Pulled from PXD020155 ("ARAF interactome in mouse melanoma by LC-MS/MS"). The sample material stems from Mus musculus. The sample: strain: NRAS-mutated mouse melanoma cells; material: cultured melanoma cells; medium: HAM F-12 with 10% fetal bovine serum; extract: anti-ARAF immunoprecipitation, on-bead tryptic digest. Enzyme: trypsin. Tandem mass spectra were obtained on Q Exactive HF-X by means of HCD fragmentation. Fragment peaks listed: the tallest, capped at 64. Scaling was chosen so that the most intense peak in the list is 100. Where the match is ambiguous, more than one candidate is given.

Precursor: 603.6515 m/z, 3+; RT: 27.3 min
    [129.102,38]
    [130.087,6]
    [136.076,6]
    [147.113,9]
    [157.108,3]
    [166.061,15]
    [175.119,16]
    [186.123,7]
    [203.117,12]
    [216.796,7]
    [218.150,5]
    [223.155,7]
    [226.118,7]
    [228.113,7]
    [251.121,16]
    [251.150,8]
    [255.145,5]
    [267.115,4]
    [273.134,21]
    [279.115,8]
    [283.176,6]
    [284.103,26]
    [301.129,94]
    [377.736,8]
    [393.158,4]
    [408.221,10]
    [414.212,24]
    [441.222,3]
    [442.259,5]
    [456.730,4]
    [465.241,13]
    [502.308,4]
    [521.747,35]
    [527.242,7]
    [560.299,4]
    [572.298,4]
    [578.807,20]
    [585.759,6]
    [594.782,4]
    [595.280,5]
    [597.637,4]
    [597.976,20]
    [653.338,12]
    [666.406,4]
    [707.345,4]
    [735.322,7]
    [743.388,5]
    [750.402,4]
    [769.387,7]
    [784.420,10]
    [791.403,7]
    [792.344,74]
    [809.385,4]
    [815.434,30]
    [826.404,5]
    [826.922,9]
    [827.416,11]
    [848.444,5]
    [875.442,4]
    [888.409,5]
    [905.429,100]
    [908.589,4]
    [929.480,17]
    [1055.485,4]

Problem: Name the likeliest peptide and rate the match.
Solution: RAPAAADSGEEAGRVVPR
Confidence: firm, 99%

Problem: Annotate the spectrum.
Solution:
y1 +R	175.12
y3²⁺ +VP	186.12
y7²⁺	377.74
y8²⁺ +E	442.26
y11²⁺ +SGE	578.81
y16²⁺	791.40
y17²⁺ +A	826.92
b7	653.34
b16²⁺	769.39
y1-H2O	157.11
y2-NH3	255.15
y6-NH3	666.41
parent-NH3³⁺	597.98
y17²⁺ iso1	827.42
Another precursor seems to contribute: YHLGMYHER (2+, m/z 603.28): b2 301.13, b3 414.21, y3 441.22, y5 735.32, y6 792.34, y7 905.43